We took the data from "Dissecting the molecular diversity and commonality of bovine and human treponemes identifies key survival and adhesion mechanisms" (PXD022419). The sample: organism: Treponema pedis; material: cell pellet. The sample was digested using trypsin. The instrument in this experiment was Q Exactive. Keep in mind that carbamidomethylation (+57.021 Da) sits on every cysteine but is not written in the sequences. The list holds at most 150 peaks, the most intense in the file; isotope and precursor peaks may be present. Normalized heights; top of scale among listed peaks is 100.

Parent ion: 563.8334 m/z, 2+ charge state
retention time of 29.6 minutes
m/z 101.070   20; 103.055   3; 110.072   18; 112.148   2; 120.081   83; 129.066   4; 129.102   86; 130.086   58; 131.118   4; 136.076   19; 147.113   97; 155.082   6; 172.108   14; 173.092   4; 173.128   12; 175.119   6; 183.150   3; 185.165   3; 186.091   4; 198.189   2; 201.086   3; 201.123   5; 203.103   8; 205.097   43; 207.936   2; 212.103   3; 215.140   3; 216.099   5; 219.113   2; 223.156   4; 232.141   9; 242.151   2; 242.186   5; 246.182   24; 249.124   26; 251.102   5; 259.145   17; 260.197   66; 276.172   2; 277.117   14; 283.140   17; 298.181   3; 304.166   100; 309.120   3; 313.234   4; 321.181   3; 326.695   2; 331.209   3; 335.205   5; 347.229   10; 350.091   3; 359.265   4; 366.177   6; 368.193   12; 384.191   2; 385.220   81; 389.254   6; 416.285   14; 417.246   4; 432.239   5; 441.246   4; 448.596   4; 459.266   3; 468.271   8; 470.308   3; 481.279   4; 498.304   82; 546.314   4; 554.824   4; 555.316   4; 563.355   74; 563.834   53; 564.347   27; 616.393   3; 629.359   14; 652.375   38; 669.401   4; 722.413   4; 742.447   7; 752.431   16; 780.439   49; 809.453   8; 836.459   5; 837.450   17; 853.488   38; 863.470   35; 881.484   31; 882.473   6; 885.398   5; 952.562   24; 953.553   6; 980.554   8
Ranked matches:
1. RIDIPGQTVK (confidence 99%)
Modified residues: none
Formula: C49H87N15O15
Precursor error: +1.5 ppm
Share of listed intensity explained: 53%
Bond coverage: 7 of 9
Order not shown by the fragments: R1-D3
Fragment annotation: y1 (147.113), y2 (246.182), y3 (347.229), y6 (629.359), y7 (742.447), b3 (385.220), b4 (498.304), b5²⁺ (298.181), b6 (652.375), b6²⁺ (326.695), b7 (780.439), b8 (881.484), b8²⁺ (441.246), b9 (980.554), y1-H2O (129.102), y1-NH3 (130.086), b3-NH3 (368.193), b4-NH3 (481.279), b8-H2O (863.470), b8-H2O²⁺ (432.239), a4 (470.308), a8 (853.488), a9 (952.562), parent-H2O²⁺ (554.824), parent-NH3²⁺ (555.316), parent²⁺ (563.834), internal PG (155.082), internal TV-CO (173.128), internal TV (201.123), internal PGQ (283.140), internal PGQT (384.191), Imm-Q (101.070)